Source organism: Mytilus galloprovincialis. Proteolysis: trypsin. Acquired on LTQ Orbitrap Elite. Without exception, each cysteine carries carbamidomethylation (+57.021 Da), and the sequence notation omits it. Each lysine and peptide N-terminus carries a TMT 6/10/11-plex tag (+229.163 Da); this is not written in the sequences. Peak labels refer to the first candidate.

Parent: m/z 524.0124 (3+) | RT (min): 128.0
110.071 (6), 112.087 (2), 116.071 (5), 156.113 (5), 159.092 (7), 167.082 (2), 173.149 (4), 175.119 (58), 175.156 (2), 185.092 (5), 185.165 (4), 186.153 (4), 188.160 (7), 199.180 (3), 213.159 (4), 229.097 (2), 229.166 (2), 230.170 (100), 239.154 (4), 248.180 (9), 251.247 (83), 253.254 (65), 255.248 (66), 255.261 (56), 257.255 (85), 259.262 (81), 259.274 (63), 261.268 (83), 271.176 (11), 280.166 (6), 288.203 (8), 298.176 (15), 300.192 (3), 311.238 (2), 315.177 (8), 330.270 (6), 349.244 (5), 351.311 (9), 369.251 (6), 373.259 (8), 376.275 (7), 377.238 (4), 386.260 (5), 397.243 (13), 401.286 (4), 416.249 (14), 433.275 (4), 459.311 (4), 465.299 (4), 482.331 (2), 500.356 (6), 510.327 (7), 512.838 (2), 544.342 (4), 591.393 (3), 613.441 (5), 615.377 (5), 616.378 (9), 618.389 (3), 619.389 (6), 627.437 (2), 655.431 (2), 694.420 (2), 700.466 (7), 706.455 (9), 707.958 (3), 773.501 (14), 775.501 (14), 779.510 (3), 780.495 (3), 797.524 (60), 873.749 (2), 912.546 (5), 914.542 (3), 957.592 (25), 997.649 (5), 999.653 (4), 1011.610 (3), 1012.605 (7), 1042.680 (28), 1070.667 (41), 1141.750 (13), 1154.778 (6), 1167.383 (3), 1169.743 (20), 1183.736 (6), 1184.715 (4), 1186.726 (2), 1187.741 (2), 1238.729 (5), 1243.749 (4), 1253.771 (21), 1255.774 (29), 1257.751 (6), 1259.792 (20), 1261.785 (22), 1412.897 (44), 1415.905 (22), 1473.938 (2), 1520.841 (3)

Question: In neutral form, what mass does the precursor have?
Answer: The value is 1569.015 Da, the product of (m/z − 1.00728) and 3.

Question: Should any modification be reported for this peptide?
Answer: None to report.

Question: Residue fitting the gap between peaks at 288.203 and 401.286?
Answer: The spacing comes out at 113.083. That corresponds to leucine or isoleucine (L/I), residue mass 113.084.

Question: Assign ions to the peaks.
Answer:
175.119 y(1) +R
288.203 y(2) +L
401.286 y(3) +I
500.356 y(4) +V
613.441 y(5) +L
700.466 y(6) +S
797.524 y(7) +P
1154.778 y(8) +K
416.249 b(1) +W
773.501 b(2) +K
957.592 b(4) +PS
1070.667 b(5) +L
1169.743 b(6) +V
271.176 y(2)-NH3
779.510 y(7)-H2O
780.495 y(7)-NH3
1042.680 a(5)
1141.750 a(6)
112.087 R-NH3 immonium
159.092 W immonium
230.170 tag ion

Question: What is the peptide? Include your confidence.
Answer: WKPSLVILR
Match confidence: 0.99
Other possibilities: none found

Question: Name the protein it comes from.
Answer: Arp2/3 complex 41 kDa subunit (MGAL_10B001412, A0A8B6FA18), residues 87 to 95.

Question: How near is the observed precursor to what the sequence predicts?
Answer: The calculated value is m/z 524.0130, and the resulting error is -1.2 ppm.